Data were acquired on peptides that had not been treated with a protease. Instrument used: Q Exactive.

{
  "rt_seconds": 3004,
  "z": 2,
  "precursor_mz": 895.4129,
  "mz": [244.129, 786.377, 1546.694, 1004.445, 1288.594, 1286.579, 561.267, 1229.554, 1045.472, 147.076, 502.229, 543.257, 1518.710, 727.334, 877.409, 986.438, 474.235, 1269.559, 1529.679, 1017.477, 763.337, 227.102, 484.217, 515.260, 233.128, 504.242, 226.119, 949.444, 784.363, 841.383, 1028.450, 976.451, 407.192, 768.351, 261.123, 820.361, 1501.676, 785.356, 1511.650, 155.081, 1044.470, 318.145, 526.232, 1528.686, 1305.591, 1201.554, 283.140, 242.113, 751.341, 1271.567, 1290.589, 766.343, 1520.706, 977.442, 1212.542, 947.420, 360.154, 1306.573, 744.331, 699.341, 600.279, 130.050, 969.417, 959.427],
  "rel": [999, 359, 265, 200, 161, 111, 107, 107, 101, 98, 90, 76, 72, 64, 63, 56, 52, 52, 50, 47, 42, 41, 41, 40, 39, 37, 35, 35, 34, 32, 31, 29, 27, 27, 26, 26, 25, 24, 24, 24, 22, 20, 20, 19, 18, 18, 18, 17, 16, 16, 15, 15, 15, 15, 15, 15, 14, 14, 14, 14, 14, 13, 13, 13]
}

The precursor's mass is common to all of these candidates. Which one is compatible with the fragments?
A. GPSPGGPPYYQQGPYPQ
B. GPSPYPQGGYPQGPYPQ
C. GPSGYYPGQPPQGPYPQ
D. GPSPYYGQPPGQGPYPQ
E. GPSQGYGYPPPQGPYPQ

Selected: B, GPSPYPQGGYPQGPYPQ. b and y ions matched: 10 for A, 18 for B, 12 for C, 14 for D and 12 for E.

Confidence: 99%
What each peak is:
y1-NH3+: 130.050
y1+: 147.076
b2+: 155.081
y2-H2O+: 226.119
y2-NH3+: 227.102
internal PY-CO: 233.128
b3+: 242.113
y2+: 244.129
internal PY: 261.123
internal PQG: 283.140
internal GYP: 318.145
y3+: 407.192
a5+: 474.235
b5-H2O+: 484.217
b5+: 502.229
y4+: 504.242
internal PYPQG: 543.257
y5+: 561.267
internal PYPQGG: 600.279
a7+: 699.341
b7+: 727.334
b8-H2O+: 766.343
b8+: 784.363
y7+: 786.377
b9+: 841.383
y8+: 949.444
a10+: 976.451
b10-H2O+: 986.438
b10+: 1004.445
a12+: 1201.554
b12+: 1229.554
b13-NH3+: 1269.559
y12-NH3+: 1271.567
b13+: 1286.579
y12+: 1288.594
b15-H2O+: 1528.686
b15-NH3+: 1529.679
b15+: 1546.694